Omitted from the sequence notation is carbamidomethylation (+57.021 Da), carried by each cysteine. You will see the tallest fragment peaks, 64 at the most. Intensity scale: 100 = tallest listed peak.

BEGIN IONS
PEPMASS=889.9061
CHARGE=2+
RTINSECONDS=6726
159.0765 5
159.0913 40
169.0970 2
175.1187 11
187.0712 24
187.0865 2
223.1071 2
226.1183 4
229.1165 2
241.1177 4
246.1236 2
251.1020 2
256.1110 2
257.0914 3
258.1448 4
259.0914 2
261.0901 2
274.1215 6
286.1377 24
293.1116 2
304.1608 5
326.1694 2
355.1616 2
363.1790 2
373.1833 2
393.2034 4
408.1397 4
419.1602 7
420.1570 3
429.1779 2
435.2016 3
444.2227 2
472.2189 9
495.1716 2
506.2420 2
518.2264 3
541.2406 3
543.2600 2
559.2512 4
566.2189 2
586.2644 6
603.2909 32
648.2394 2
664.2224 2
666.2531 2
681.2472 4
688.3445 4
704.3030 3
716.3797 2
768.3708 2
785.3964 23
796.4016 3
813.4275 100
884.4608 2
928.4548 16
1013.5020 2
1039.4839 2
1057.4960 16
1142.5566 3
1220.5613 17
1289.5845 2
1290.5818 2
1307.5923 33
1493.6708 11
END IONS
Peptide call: DAVWSYEDPLPAMER
Probability: 99%
Alternative assignments: none found
Molecular formula: C79H115N19O26S
Theoretical neutral mass: 1777.7981 Da
Cleavages seen: 13 of 14
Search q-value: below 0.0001
Protein: DUF427 domain-containing protein (SPO2858, Q5LPJ0)
Position in protein: 82-96
Taxon: Ruegeria pomeroyi
Annotated peaks: 175.1187 (y1), 304.1608 (y2), 435.2016 (y3), 506.2420 (y4), 603.2909 (y5), 716.3797 (y6), 813.4275 (y7), 928.4548 (y8), 1057.4960 (y9), 1220.5613 (y10), 1307.5923 (y11), 1493.6708 (y12), 187.0712 (b2), 286.1377 (b3), 472.2189 (b4), 559.2512 (b5), 586.2644 (y5-NH3), 796.4016 (y7-NH3), 1039.4839 (y9-H2O), 1289.5845 (y11-H2O), 541.2406 (b5-H2O), 704.3030 (b6-H2O), 159.0765 (a2), 258.1448 (a3), 444.2227 (a4), 169.0970 (int(PA)), 223.1071 (int(SY-CO)), 251.1020 (int(SY)), 261.0901 (int(ME)), 293.1116 (int(YE)), 326.1694 (int(DPL)), 408.1397 (int(YED)), 429.1779 (int(PAME)), 495.1716 (int(SYED)), 159.0913 (imm. W), 1290.5818 (y11-H2O isotope)
Probably mixed in: QYMENPQIGDTFVEEVPPVEMGR, 3+, precursor 889.08. Ions: 363.1790 (y3), 666.2531 (b5), 688.3445 (y6), 785.3964 (y7), 884.4608 (y8), 1013.5020 (y9), 1142.5566 (y10)

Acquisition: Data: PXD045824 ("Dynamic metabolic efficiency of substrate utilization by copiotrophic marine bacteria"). The study covers Alteromonas macleodii and Ruegeria pomeroyi DSS-3. Sample details: strain: DSS-3; material: cells; medium: acetate. Protease: trypsin. Analysis was carried out on Orbitrap Fusion.